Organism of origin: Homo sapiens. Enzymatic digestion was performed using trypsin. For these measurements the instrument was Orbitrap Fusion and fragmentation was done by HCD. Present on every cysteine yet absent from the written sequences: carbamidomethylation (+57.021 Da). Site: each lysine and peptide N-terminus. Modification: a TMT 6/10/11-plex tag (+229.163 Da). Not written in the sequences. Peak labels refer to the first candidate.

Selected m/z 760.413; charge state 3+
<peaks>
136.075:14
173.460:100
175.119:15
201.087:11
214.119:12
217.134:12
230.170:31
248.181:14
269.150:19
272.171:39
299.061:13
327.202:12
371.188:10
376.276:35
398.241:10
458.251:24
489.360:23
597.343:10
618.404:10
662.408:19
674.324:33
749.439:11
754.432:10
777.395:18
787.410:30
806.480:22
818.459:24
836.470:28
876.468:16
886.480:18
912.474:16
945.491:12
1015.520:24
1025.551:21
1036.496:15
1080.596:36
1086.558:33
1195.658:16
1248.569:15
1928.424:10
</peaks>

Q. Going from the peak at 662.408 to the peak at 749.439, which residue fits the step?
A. The separation is 87.031, consistent with serine (S) at residue mass 87.032.

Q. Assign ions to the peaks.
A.
mz,ion
175.119,y1
458.251,y3
674.324,y5
787.410,y6
886.480,y7
1015.520,y8
1086.558,y9
662.408,b4
749.439,b5
836.470,b6
1080.596,b8
818.459,b6-H2O
136.075,immonium Y
230.170,cleaved tag

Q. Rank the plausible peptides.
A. YLGVSSPFLAEVLSEPWR
Est. probability: 98%
Also possible: none

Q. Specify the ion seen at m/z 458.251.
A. m/z 458.251 = y3; the last 3 residues (PWR), charge 1+.

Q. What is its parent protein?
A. Carnitine O-palmitoyltransferase 1, muscle isoform (CPT1B, Q92523), residues 666 to 683.

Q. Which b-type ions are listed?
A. b4, b5, b6 and b8.

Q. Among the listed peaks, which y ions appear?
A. y1, y3, y5, y6, y7, y8 and y9.